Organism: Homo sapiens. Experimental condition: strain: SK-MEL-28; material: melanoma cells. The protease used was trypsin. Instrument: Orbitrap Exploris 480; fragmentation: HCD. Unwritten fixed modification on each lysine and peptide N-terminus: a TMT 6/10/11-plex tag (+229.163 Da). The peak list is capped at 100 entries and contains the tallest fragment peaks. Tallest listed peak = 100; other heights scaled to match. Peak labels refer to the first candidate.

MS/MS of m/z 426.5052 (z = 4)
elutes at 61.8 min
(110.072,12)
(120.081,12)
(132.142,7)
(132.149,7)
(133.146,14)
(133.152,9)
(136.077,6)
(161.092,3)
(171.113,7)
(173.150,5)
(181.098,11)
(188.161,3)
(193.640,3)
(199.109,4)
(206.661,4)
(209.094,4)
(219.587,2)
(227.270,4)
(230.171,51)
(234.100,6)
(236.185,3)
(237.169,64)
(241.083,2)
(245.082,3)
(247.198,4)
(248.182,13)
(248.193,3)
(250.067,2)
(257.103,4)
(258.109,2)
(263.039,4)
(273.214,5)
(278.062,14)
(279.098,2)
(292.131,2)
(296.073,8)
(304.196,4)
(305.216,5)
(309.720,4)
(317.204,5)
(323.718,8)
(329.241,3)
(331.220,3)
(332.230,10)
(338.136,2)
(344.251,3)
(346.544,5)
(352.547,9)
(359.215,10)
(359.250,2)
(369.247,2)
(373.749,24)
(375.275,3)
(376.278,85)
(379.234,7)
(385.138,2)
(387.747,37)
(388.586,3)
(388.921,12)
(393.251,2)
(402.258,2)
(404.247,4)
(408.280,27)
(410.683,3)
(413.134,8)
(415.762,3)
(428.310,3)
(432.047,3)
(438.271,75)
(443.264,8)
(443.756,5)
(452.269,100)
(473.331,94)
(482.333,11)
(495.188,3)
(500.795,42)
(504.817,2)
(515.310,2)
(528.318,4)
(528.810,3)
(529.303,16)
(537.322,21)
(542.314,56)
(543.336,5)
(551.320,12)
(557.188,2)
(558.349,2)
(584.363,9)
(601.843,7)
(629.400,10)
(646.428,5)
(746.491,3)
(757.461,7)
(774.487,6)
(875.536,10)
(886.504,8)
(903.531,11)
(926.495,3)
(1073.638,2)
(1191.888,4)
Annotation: 376.28 -> y1 +K, 473.33 -> y2 +P, 237.17 -> y2^2, 193.64 -> b1^2 +R, 646.43 -> b3 +IF, 323.72 -> b3^2, 774.49 -> b4 +Q, 387.75 -> b4^2, 903.53 -> b5 +E, 452.27 -> b5^2, 500.80 -> b6^2 +P, 551.32 -> b7^2 +T, 359.25 -> y1-NH3, 584.36 -> y3-H2O, 482.33 -> b2-NH3, 629.40 -> b3-NH3, 757.46 -> b4-NH3, 379.23 -> b4-NH3^2, 886.50 -> b5-NH3, 443.26 -> b5-H2O^2, 443.76 -> b5-NH3^2, 542.31 -> b7-H2O^2, 746.49 -> a4, 875.54 -> a5, 171.11 -> int PT-CO, 181.10 -> int PT-H2O, 199.11 -> int PT, 258.11 -> int QE, 120.08 -> immonium F, 230.17 -> whole tag
Candidates:
  RIFQEPTEPK - almost certain
Molecular formula: C72[13C]8H129N17[15N]2O21; Mass error: +5.7 ppm; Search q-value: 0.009; Protein match: Ribonucleoside-diphosphate reductase subunit M2 (RRM2, P31350); Protein positions: 50-59; Species: Homo sapiens; Neutral mass: 1701.992 Da; Stretches of unproven order: I2-F3